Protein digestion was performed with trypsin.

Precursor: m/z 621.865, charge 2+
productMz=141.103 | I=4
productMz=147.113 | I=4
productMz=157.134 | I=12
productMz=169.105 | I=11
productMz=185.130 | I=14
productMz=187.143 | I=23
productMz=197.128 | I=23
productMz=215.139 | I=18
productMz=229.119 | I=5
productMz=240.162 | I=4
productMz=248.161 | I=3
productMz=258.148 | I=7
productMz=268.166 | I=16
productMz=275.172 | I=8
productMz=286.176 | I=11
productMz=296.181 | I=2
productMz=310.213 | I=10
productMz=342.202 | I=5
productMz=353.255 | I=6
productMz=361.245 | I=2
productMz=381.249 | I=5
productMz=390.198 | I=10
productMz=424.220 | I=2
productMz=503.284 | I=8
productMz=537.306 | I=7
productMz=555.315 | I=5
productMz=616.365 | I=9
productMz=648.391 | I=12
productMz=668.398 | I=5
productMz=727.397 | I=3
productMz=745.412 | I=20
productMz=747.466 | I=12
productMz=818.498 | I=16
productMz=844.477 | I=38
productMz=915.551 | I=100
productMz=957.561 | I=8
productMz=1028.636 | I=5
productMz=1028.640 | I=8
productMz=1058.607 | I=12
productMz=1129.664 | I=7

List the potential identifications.
LATIVEIIDQK
Chance of being right: 90%

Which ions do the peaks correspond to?
147.113 y(1), 275.172 y(2), 390.198 y(3), 503.284 y(4), 616.365 y(5), 745.412 y(6), 844.477 y(7), 957.561 y(8), 1058.607 y(9), 185.130 b(2), 286.176 b(3), 258.148 y(2)-NH3, 727.397 y(6)-H2O, 268.166 b(3)-H2O, 381.249 b(4)-H2O, 157.134 a(2), 187.143 int(TI-CO), 197.128 int(TI-H2O), 215.139 int(TI), 229.119 int(VE), 342.202 int(IVE)

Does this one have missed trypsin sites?
None present.

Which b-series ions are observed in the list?
b2 and b3.

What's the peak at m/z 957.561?
m/z 957.561 is assigned as y(8), that is, the last 8 residues (IVEIIDQK), charge 1+.